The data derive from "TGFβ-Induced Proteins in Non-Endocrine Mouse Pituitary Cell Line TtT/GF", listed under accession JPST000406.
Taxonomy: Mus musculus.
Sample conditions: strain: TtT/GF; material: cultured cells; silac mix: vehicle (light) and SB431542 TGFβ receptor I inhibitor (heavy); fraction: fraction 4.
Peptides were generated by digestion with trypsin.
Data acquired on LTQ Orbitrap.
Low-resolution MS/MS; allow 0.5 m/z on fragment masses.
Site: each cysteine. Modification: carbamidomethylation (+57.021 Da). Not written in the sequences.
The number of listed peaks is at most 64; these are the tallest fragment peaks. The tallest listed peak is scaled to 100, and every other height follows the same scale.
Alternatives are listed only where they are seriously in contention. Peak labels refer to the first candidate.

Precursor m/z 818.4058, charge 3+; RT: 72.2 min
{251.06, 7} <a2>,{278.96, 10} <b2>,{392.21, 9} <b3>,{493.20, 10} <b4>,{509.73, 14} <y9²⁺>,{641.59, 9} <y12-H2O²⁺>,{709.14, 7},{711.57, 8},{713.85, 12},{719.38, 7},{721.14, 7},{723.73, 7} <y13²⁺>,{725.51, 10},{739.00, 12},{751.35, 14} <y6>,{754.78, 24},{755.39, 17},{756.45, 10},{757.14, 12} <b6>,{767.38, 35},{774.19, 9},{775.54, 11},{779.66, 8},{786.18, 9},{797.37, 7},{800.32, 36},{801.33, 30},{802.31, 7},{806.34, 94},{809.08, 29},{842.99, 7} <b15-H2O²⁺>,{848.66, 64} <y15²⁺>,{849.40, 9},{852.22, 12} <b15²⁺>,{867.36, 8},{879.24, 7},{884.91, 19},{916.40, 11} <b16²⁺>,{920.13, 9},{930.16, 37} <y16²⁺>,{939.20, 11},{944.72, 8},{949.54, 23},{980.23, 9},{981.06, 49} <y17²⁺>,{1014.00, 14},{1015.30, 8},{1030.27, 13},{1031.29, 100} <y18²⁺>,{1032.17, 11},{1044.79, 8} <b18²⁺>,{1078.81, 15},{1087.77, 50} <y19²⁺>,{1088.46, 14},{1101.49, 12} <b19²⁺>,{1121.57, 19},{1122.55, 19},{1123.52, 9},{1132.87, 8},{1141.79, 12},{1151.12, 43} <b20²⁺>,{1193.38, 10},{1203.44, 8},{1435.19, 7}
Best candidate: DYLTTYYSFHSGPVAEQEIVK[+6.0201]
Match confidence: very high
Modifications: a heavy SILAC label on K21
Elemental formula: C107[13C]6H163N25O36
Calculated mass: 2452.1894 Da
Precursor error: +2.5 ppm
Bonds covered: 12 of 20
Protein's organism: Mus musculus